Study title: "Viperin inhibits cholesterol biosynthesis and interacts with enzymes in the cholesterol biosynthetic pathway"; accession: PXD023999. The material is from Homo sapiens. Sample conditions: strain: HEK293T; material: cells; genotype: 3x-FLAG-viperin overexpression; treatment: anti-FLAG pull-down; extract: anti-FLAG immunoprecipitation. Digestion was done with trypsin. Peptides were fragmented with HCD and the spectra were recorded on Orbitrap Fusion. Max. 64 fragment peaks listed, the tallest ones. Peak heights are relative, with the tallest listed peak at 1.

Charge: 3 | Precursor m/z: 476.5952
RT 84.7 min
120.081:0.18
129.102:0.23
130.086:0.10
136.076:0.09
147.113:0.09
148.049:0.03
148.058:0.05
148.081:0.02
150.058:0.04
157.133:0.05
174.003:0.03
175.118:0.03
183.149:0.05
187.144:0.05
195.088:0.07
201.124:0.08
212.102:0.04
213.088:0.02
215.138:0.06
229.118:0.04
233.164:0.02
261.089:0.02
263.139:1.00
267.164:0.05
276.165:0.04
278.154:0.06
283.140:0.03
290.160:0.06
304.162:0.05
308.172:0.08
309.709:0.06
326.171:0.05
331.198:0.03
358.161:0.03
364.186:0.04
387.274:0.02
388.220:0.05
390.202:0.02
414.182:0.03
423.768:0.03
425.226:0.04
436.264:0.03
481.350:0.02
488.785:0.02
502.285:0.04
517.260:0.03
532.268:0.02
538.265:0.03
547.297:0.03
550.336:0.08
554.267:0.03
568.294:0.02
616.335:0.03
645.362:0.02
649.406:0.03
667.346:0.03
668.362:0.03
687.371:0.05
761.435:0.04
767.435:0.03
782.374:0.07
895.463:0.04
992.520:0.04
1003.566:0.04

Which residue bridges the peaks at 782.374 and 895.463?
The distance between the peaks is 113.089, which fits the residue mass of leucine or isoleucine (L/I), 113.084.

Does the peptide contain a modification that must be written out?
Nope.

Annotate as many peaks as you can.
- Imm-F, 120.081
- y1-H2O, 129.102
- y1-NH3, 130.086
- y1, 147.113
- b2, 195.088
- b5++, 267.164
- y2, 278.154
- b3-H2O, 290.160
- b3, 308.172
- internal PLD, 326.171
- internal DIE, 358.161
- internal IEF, 390.202
- y3, 425.226
- b4, 436.264
- b9++, 502.285
- y4, 554.267
- y5, 667.346
- b7, 761.435
- y6, 782.374
- y7, 895.463
- y8, 992.520
- b9, 1003.566

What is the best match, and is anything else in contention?
1. HGLKPLDIEFMK | 99%

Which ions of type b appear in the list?
b2, b3, b4, b5, b7 and b9.